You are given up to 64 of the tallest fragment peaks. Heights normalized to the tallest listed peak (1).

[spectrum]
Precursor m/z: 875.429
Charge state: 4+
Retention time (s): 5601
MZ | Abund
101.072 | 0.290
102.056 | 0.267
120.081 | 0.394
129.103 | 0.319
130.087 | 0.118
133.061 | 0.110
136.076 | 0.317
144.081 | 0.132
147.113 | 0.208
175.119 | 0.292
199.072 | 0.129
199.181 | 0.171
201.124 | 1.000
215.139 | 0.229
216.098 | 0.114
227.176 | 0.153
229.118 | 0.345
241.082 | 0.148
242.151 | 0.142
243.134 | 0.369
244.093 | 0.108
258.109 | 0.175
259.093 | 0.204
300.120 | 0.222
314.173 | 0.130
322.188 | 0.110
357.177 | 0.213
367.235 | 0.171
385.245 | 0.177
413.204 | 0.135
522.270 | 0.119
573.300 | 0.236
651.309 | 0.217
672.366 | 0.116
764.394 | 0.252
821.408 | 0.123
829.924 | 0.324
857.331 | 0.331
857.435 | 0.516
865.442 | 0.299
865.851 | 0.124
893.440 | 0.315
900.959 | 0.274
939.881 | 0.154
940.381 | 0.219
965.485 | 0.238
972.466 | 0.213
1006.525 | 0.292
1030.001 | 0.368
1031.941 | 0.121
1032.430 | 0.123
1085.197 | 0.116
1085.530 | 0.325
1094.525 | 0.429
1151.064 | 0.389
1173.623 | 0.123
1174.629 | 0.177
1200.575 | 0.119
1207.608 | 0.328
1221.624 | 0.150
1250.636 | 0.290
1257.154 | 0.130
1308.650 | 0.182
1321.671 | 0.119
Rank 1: DIQEEELEVLLEEEAAGGDEDREKEILIER 90%
Mods: none; Explained intensity: 38%; Protein: Unconventional myosin-IXb (MYO9B, Q13459); Residues: 1940-1969; Protein's organism: Homo sapiens; Precursor neutral mass: 3497.687 Da; Order not shown by the fragments: D1-I2, E4-L7, E8-V9, G17-E29
Assignments:
175.119: y1 +R
829.924: y14 2+
865.442: y15 2+ +A
900.959: y16 2+ +A
965.485: y17 2+ +E
1030.001: y18 2+ +E
1094.525: y19 2+ +E
1151.064: y20 2+ +L
1207.608: y21 2+ +L
1321.671: y23 2+ +EV
229.118: b2 +DI
357.177: b3 +Q
764.394: y12-NH3 2+
821.408: y14-NH3 2+
201.124: a2
101.072: immonium Q
102.056: immonium E

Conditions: The sample material stems from Homo sapiens. Recorded for this sample: material: bladder tissue; method: LC-MS/MS, Q Exactive HF. Digestion: trypsin. Fragmented by HCD.